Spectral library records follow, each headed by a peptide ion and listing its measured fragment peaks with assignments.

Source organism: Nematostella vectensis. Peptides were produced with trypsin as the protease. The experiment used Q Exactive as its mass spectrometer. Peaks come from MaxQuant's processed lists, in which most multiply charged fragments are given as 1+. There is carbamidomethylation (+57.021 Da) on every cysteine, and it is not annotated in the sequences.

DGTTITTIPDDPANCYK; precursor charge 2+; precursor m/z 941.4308
175.119 (46)
185.092 (45)
215.138 (18) (internal TI)
237.134 (36)
251.150 (16)
256.092 (16) (b3-H2O+)
298.176 (71) (internal TTI-H2O)
313.114 (17)
316.187 (18) (internal TTI)
328.114 (14) (internal PDD)
339.130 (155)
350.217 (19)
355.197 (17)
357.140 (203) (b4-H2O+)
375.150 (37) (b4+)
381.211 (15)
424.218 (18)
425.203 (29)
439.145 (19)
440.176 (34)
442.229 (17)
452.213 (54)
458.187 (16)
460.237 (14) (a5+)
470.223 (163) (b5-H2O+)
480.292 (19)
488.235 (57) (b5+)
518.309 (136)
523.214 (18)
535.251 (14)
541.224 (14)
551.368 (15)
553.261 (49)
571.273 (48) (b6-H2O+)
579.361 (94)
584.249 (46) (y4+)
624.229 (16)
632.348 (79)
636.295 (93)
654.308 (153)
672.320 (56) (b7-H2O+)
707.452 (24)
712.401 (18)
735.316 (32) (y6-NH3+)
741.406 (14)
749.383 (43)
752.339 (540) (y6+)
767.395 (80)
769.407 (108)
770.280 (15)
777.961 (14)
785.402 (48) (b8-H2O+)
867.360 (91) (y7+)
933.335 (17)
982.525 (135)
1062.426 (68) (y9-NH3+)
1079.443 (999) (y9+)
1081.437 (40)
1121.607 (35)
1192.530 (88) (y10+)
1209.656 (16)
1266.669 (164)
1293.574 (69) (y11+)
1394.631 (215) (y12+)
How sure: high